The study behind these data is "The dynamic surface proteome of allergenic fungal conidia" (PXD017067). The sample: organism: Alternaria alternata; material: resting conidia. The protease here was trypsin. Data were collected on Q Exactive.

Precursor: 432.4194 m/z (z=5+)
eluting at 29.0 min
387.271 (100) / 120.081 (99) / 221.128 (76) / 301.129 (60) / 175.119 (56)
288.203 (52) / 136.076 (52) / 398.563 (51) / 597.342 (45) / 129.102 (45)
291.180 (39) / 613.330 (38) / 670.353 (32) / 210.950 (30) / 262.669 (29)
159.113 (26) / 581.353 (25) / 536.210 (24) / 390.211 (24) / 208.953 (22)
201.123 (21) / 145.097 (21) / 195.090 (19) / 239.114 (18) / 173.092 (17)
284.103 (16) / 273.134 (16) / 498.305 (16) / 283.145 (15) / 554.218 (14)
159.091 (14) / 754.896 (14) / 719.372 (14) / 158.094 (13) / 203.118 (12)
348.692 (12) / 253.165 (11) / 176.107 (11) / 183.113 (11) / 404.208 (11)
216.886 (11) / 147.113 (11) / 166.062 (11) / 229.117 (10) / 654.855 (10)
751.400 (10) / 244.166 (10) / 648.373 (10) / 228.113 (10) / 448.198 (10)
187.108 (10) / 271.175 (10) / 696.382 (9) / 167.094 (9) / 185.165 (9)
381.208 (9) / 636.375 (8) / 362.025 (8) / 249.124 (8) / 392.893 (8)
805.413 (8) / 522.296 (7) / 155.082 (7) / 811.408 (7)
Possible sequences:
1) TFYHTAEDIRIDDGHVLR 0.99
Mods: none
Molecular formula: C95H144N28O30
Cleavages seen: 13 of 17
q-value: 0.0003
Order taken from the database: T1-F2, Y3-H4, I9-I11
Fragment annotation: 175.119 y1, 288.203 y2, 387.271 y3, 262.669 y4++, 581.353 y5, 291.180 y5++, 696.382 y6, 348.692 y6++, 811.408 y7, 597.342 y10++, 398.563 y10+++, 654.855 y11++, 719.372 y12++, 754.896 y13++, 805.413 y14++, 249.124 b2, 158.094 y1-NH3, 271.175 y2-NH3, 221.128 a2, 145.097 int TA-CO, 155.082 int TA-H2O, 167.094 int GH-CO, 173.092 int TA, 195.090 int GH, 201.123 int DI-CO, 229.117 int DI, 239.114 int HT, 273.134 int YH-CO, 301.129 int YH, 448.198 int FYH, 498.305 int DIRI, 120.081 imm. F, 136.076 imm. Y